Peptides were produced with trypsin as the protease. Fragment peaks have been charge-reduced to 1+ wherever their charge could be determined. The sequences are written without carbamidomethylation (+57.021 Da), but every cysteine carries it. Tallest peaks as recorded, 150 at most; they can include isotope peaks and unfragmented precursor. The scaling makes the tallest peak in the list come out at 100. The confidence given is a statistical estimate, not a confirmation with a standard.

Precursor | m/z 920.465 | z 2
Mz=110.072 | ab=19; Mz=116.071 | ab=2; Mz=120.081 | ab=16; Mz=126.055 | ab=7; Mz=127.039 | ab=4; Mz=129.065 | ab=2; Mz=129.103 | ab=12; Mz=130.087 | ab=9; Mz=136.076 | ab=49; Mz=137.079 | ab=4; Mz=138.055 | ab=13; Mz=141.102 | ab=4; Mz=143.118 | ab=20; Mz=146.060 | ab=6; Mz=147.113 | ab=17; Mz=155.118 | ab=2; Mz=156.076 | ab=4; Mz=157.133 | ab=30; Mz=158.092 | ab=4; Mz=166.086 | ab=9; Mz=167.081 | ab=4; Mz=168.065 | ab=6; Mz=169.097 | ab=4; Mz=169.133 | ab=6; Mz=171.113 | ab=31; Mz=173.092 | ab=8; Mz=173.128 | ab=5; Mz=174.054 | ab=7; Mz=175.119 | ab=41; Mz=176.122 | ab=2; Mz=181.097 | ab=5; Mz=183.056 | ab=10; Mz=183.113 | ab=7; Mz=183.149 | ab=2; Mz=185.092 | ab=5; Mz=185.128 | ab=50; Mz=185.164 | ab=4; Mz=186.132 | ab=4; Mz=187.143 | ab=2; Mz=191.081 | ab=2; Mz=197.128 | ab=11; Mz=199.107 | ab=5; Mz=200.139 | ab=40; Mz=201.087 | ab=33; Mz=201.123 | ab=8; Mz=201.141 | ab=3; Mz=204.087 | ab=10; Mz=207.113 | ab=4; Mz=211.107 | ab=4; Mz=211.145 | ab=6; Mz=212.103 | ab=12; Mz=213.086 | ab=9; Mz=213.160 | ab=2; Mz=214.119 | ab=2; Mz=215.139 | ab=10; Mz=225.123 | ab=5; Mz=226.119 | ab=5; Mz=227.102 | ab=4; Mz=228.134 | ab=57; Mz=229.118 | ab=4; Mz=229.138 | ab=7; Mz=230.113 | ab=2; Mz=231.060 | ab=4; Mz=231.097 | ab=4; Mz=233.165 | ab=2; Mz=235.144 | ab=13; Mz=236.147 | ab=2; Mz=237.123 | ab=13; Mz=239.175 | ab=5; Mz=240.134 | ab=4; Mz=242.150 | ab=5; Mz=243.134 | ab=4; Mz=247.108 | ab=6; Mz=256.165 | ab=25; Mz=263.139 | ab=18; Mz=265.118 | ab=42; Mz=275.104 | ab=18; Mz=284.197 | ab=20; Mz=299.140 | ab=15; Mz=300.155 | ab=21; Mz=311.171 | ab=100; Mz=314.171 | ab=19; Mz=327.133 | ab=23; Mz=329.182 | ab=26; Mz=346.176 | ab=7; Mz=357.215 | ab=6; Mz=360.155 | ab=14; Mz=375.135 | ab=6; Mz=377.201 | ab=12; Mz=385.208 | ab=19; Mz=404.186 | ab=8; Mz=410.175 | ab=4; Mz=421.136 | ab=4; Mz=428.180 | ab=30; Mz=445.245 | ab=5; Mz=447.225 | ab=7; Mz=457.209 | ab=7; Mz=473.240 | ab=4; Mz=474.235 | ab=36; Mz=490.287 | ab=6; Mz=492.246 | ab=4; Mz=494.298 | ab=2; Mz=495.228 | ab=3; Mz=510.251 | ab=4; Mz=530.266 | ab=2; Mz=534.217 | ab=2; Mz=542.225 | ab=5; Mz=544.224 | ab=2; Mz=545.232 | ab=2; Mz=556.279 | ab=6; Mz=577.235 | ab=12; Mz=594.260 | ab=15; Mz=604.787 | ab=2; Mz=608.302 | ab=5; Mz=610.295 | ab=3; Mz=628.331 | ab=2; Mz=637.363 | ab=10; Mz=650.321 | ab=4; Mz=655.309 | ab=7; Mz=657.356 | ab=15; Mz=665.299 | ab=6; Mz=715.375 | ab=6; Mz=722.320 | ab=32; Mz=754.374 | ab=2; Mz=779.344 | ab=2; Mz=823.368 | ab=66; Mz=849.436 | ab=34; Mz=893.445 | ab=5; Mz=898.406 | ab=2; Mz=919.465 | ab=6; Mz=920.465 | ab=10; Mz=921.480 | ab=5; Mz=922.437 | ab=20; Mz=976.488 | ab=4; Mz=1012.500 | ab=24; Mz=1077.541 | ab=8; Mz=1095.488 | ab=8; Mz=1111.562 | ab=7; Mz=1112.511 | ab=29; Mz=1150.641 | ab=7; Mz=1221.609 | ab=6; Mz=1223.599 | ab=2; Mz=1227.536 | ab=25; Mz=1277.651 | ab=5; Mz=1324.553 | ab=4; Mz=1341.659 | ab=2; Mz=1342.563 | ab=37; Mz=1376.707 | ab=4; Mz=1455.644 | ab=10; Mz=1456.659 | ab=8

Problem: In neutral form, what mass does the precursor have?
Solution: It comes to 1838.915 Da, via (m/z − 1.00728) × 2.

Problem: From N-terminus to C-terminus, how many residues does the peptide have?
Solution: Number of residues: 16.

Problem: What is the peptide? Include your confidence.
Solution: AVLADMQVYPDFITEK
ID confidence: very strong

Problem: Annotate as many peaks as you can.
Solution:
immonium F	120.081
y1-H2O	129.103
y1-NH3	130.087
immonium Y	136.076
immonium Y M+1	137.079
a2	143.118
y1	147.113
b2	171.113
b3	284.197
y3	377.201
y4	490.287
y9(2+)	556.279
y5	637.363
y7	849.436
p(2+)	920.465
y8	1012.500
y9	1111.562
y10-H2O	1221.609

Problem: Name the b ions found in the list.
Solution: b2 and b3.

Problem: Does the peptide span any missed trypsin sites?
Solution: It has none.

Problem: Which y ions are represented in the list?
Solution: y1, y3, y4, y5, y7, y8 and y9.